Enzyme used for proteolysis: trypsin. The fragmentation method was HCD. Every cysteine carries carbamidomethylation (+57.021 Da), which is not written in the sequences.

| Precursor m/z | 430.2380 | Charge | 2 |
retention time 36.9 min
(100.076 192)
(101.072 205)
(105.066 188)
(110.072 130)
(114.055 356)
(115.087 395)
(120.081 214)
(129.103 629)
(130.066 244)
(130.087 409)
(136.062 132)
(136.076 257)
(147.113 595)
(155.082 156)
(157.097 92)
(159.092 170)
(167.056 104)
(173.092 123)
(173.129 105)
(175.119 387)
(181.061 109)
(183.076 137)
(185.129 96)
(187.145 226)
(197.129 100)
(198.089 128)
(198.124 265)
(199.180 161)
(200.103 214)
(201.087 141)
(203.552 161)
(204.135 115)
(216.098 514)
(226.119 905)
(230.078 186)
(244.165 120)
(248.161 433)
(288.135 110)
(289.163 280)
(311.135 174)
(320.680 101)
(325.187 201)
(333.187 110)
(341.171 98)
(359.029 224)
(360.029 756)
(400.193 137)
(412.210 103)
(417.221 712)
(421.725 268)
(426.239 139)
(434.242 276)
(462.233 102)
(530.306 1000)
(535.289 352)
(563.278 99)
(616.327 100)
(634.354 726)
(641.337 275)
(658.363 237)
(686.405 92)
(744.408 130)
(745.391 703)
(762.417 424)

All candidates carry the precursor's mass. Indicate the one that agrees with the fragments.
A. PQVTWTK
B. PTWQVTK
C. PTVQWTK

The answer is A. Per candidate, the matched b and y ions number 9 for A, 3 for B and 5 for C.

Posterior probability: 99%
Peak labels:
mz,ion
101.072,imm(Q)
129.103,y1-18
130.087,y1-17
147.113,y1
159.092,imm(W)
198.124,a2
226.119,b2
248.161,y2
325.187,b3
421.725,p-17^2+
426.239,b4
434.242,y3
535.289,y4
634.354,y5
744.408,y6-18
745.391,y6-17
762.417,y6